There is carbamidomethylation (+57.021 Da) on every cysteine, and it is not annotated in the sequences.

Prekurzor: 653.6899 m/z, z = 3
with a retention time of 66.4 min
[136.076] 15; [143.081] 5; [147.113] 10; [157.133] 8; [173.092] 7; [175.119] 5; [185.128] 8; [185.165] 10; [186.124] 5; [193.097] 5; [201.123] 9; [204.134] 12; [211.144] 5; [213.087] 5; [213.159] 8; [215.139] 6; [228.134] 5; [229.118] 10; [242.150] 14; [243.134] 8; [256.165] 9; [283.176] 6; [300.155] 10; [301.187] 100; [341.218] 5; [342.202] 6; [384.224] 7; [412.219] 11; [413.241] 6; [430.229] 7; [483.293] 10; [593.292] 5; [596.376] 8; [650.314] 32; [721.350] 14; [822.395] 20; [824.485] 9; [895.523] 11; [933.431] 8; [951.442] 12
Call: AALQVLVEAIQ(deam)TAGYEPGK (prob. 85%) / AALQVLVEAIQTAGYEPGK as its M+1 isotope (prob. 10%)
Deamidation and a 13C precursor both add about 1 Da.
Explained intensity: 96%
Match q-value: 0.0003
From protein: Enolase (eno, B5Y9E0)
Organism: Coprothermobacter proteolyticus
Precursor neutral mass: 1958.048 Da
Order not fixed by the main ion series: V7-E8
Matched peaks, taking the likeliest candidate:
[136.076] 15 Imm-Y; [143.081] 5 b2; [147.113] 10 y1; [157.133] 8 internal-AL-CO; [173.092] 7 internal-TA; [175.119] 5 ?; [185.128] 8 internal-AL; [185.165] 10 internal-VL-CO; [186.124] 5 y2-H2O; [193.097] 5 ?; [201.123] 9 internal-VE-CO; [204.134] 12 y2; [211.144] 5 ?; [213.087] 5 ?; [213.159] 8 internal-VL; [215.139] 6 internal-IQ(deam)-CO; [228.134] 5 internal-QV; [229.118] 10 internal-VE; [242.150] 14 internal-LQ; [243.134] 8 internal-IQ(deam); [256.165] 9 b3; [283.176] 6 y3-H2O; [300.155] 10 internal-VEA; [301.187] 100 y3; [341.218] 5 internal-LQV; [342.202] 6 internal-LVE; [384.224] 7 b4; [412.219] 11 y4-H2O; [413.241] 6 internal-LVEA; [430.229] 7 y4; [483.293] 10 b5; [593.292] 5 y5; [596.376] 8 b6; [650.314] 32 y6; [721.350] 14 y7; [822.395] 20 y8; [824.485] 9 b8; [895.523] 11 b9; [933.431] 8 y9-H2O; [951.442] 12 y9

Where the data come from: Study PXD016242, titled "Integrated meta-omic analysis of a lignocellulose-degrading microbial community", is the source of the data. Recorded for this sample: organism: SEM1b microbial consortium (Ruminiclostridium thermocellum, Coprothermobacter proteolyticus, Methanothermobacter thermautotrophicus and others); material: cells from culture; medium: spruce cellulose medium; time: 23 h. Digestion protease: trypsin. Instrument used: Q Exactive. Fragmentation used: HCD.